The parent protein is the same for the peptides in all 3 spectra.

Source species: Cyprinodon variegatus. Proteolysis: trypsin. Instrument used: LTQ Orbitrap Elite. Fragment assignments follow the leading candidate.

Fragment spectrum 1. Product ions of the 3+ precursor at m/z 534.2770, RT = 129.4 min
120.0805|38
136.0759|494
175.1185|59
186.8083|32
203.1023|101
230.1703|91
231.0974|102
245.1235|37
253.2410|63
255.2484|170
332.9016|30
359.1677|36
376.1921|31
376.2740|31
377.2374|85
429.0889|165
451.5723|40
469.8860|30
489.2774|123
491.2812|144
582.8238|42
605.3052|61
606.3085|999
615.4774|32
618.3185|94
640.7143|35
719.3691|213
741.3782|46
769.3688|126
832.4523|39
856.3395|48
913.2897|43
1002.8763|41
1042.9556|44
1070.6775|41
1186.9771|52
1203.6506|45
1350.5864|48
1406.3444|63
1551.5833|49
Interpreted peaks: 120.0805: immonium F, 136.0759: immonium Y, 175.1185: y1, 203.1023: TE-28 internal, 230.1703: intact tag, 231.0974: TE internal, 245.1235: y2-17, 359.1677: y3-17, 376.1921: y3, 377.2374: b1, 489.2774: y4, 491.2812: b2, 606.3085: b3, 618.3185: y5, 719.3691: y6, 741.3782: a4, 769.3688: b4, 832.4523: y7
Sequence: [+229.1629]-FNDYITELNSR
Estimated probability: 0.99
Alternative assignments: n/a

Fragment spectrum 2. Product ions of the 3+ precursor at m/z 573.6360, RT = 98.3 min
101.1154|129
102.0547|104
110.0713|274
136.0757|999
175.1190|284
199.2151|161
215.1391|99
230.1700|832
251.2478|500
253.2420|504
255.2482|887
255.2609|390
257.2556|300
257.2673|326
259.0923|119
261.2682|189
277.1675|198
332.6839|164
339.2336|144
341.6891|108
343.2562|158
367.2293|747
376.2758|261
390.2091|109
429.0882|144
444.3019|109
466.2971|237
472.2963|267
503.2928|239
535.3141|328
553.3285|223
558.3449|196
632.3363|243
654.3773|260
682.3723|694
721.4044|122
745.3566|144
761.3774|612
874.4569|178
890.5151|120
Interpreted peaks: 102.0547: immonium E, 110.0713: immonium H, 136.0757: immonium Y, 175.1190: y1, 230.1700: intact tag, 259.0923: EE internal, 277.1675: b3^2, 332.6839: b4-18^2, 339.2336: a1, 341.6891: b4^2, 367.2293: b1, 390.2091: y3, 466.2971: b2, 503.2928: y4, 535.3141: b3-18, 553.3285: b3, 632.3363: y5, 654.3773: a4, 682.3723: b4, 761.3774: y6, 874.4569: y7
Sequence: [+229.1629]-HVSEYIEELQSR
Estimated probability: 0.99
Alternative assignments: n/a

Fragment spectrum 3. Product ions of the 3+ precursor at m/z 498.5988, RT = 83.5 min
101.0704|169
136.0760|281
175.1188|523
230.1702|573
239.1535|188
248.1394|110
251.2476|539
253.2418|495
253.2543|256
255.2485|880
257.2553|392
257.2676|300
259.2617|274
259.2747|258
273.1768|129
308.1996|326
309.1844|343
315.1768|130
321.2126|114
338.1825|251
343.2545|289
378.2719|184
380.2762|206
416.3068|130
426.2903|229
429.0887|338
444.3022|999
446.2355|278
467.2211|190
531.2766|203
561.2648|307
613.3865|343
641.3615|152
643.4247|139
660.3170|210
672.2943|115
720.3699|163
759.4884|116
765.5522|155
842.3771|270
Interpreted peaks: 101.0704: immonium Q, 136.0760: immonium Y, 175.1188: y1, 230.1702: intact tag, 343.2545: b1, 416.3068: a2, 426.2903: b2-18, 444.3022: b2, 446.2355: y4, 561.2648: y5, 672.2943: y6-17
Sequence: [+229.1629]-LTPYTQDAAER
Estimated probability: 0.99
Alternative assignments: n/a

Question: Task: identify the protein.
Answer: Apolipoprotein Ea (A0A3Q2CTE1).

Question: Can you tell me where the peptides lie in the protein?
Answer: FNDYITELNSR (46-56), LTPYTQDAAER (95-105), HVSEYIEELQSR (171-182).

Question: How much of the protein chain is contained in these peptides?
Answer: 34 of 271 residues; coverage 13%.